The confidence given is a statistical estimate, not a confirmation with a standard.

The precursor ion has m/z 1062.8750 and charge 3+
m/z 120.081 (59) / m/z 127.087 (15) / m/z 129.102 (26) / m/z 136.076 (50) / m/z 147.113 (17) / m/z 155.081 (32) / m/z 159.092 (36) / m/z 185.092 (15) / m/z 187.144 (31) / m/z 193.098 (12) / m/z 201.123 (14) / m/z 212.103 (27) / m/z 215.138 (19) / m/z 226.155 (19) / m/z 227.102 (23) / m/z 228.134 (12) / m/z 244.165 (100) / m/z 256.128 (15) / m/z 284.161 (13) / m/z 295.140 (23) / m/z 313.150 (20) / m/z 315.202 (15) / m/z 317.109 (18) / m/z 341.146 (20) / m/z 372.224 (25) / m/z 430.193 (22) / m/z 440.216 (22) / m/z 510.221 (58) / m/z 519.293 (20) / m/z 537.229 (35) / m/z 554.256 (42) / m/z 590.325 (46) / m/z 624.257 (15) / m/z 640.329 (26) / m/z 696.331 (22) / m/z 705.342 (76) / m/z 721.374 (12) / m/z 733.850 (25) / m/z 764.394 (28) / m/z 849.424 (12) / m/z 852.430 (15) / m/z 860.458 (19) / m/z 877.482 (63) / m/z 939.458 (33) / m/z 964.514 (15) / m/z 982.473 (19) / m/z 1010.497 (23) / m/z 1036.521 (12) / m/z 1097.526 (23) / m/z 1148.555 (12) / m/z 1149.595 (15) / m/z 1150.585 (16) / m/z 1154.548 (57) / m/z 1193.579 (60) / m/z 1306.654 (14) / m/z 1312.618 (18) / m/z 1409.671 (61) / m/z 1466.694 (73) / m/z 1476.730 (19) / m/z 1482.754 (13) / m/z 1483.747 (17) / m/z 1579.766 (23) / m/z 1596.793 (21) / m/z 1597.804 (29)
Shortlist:
1. VGGPENPLLSGGDLSTIIGPGTGSASFDAFGAPK (confidence 99%)
PTMs: none | Theoretical neutral mass: 3185.5881 Da | Intensity explained: 74% | From protein: Transcription initiation factor IIB (TfIIB, P29052) | Location: 66-99 | Species: Drosophila melanogaster | Measured neutral mass: 3185.603 Da
Annotated peaks:
| m/z | ion |
|---|---|
| 120.08 | imm F |
| 127.09 | internal GP-28 |
| 129.10 | a2 |
| 147.11 | y1 |
| 155.08 | internal GP |
| 187.14 | internal TI-28 |
| 201.12 | internal LS |
| 212.10 | internal NP |
| 215.14 | internal TI |
| 226.16 | y2-18 |
| 227.10 | internal PE |
| 244.17 | y2 |
| 256.13 | internal PGT |
| 313.15 | internal GPGT |
| 315.20 | y3 |
| 317.11 | internal SGGD |
| 341.15 | internal PEN |
| 372.22 | y4 |
| 440.22 | b5 |
| 519.29 | y5 |
| 537.23 | b6-17 |
| 554.26 | b6 |
| 590.33 | y6 |
| 696.33 | y15-18^2 |
| 705.34 | y15^2 |
| 733.85 | y16^2 |
| 764.39 | b8 |
| 852.43 | y8 |
| 860.46 | b9-17 |
| 877.48 | b9 |
| 939.46 | y9 |
| 964.51 | b10 |
| 1010.50 | y10 |
| 1097.53 | y11 |
| 1154.55 | y12 |
| 1193.58 | b13 |
| 1306.65 | b14 |
| 1312.62 | y14 |
| 1409.67 | y15 |
| 1466.69 | y16 |
| 1476.73 | b16-18 |
| 1579.77 | y17 |

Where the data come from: The sample was obtained from Drosophila melanogaster. Proteins were digested with trypsin. Instrument: Q Exactive; fragmentation: HCD.